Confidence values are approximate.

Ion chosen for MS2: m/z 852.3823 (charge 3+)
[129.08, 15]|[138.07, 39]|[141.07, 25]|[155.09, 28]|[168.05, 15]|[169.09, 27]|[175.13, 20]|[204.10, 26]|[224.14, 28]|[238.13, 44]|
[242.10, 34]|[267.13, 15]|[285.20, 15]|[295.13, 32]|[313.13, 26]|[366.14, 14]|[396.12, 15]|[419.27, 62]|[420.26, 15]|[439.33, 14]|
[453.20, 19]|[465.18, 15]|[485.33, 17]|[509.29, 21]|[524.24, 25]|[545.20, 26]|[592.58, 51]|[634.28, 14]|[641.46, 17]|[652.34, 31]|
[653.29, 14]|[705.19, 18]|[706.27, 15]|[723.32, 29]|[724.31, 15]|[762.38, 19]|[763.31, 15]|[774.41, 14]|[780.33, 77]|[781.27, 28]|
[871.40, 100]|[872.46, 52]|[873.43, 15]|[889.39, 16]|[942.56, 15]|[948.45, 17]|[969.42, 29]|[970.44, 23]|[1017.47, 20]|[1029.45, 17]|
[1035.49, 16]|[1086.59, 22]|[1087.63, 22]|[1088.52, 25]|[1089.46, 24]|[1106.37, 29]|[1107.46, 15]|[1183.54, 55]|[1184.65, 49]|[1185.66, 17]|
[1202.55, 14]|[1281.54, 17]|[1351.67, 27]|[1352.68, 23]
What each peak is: y1 +R = 175.13, y3 +PF = 419.27, y8 = 969.42, y8++ = 485.33, y12 = 1281.54, y12++ = 641.46, b3 +EEH = 396.12, b4 +G = 453.20, b5 +A = 524.24, b6 +Q = 652.34, b7 +A = 723.32, b8 +G = 780.33, b9++ +P = 439.33, b10 +A = 948.45, b11 +S = 1035.49, b12 +A = 1106.37, y7-H3PO4 = 774.41, y8-H3PO4 = 871.40, y9-H3PO4 = 942.56, y10-H3PO4 = 1029.45, y11-H3PO4 = 1086.59, y12-H3PO4 = 1183.54, y14-H3PO4 = 1351.67, b6-H2O = 634.28, b8-H2O = 762.38, b11-H2O = 1017.47, b12-H2O = 1088.52, y12-H3PO4++ or y11++ = 592.58, y3 isotope = 420.26, b6 isotope = 653.29, b7 isotope = 724.31, b8 isotope = 781.27, b12 isotope = 1107.46, y12-H3PO4 isotope = 1184.65
Peptide matches:
#1 EEHGAQAGPASAPAPGSAPTQGS(ph)PFR (0.95)
Calculated mass: 2554.1238 Da
Cleavages seen: 14 of 25
Protein match: Rho guanine nucleotide exchange factor 33 (Arhgef33, Q8BW86)
Position in protein: 126-151
Organism: Mus musculus
Order not shown by the fragments: E1-H3, P13-A14, P15-A18, P19-S23, P24-F25

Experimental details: The sample analysed here came from Mus musculus. Spectrometer: Orbitrap Fusion Lumos. Expect fragment mass errors of up to 0.5 m/z.